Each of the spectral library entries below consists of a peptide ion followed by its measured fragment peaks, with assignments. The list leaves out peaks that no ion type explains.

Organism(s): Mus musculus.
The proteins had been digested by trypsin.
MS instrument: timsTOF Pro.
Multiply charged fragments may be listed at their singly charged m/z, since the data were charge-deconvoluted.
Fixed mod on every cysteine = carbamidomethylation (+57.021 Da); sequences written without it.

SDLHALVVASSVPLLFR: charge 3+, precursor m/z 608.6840
211.144	49	internal PL
323.204	46	y5^2
453.209	74	b4
453.756	65	b9^2
524.243	111	b5
628.377	49	y5-NH3
637.328	188	b6
645.407	999	y5
736.395	412	b7
744.479	50	y6
831.506	104	y7
835.461	215	b8
906.506	54	b9
918.537	81	y8
1062.552	50	b11-H2O
Conf.: confident

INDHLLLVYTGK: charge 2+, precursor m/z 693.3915
305.181	57	y3
366.176	13	internal DHL
452.227	48	a4
468.245	77	y4
480.219	61	b4
565.308	45	a5
567.312	61	y5
575.296	13	b5-H2O
576.276	16	b5-NH3
593.302	119	b5
628.342	35	y11-NH3^2
678.391	19	a6
680.398	42	y6
706.387	110	b6
791.472	14	a7
793.481	133	y7
819.471	127	b7
906.566	81	y8
918.539	64	b8
1043.624	57	y9
1081.600	20	b9
1158.649	88	y10
1272.690	129	y11
1385.775	999	p
Conf.: confident